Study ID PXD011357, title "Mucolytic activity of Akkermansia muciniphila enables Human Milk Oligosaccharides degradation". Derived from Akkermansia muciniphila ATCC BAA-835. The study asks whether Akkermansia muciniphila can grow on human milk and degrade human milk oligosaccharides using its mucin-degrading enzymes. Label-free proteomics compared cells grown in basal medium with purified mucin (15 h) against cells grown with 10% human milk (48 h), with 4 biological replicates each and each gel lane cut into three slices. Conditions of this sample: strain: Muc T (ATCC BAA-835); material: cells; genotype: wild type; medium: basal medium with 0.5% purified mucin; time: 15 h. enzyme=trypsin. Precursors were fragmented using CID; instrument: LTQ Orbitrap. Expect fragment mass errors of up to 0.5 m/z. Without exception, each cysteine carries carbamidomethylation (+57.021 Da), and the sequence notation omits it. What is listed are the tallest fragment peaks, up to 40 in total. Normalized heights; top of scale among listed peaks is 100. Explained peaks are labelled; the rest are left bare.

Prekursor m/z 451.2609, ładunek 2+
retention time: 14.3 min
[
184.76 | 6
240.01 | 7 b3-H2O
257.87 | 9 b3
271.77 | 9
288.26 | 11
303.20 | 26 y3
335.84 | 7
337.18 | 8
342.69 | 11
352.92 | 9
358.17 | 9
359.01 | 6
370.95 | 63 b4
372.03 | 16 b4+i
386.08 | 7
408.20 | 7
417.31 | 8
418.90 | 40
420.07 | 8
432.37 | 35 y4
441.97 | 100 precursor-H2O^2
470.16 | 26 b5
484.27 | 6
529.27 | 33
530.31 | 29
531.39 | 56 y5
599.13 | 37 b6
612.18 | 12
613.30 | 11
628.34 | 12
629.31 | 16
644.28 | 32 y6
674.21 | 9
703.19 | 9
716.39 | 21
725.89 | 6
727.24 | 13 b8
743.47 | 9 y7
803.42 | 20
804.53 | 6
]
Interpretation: GTVIVEGAR (0.99)
Modified residues: none
Monoisotopic mass: 900.5029 Da
Error: +4.8 ppm
Share of listed intensity explained: 56%
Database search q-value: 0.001
Protein's organism: Akkermansia muciniphila
Precursor neutral mass: 900.507 Da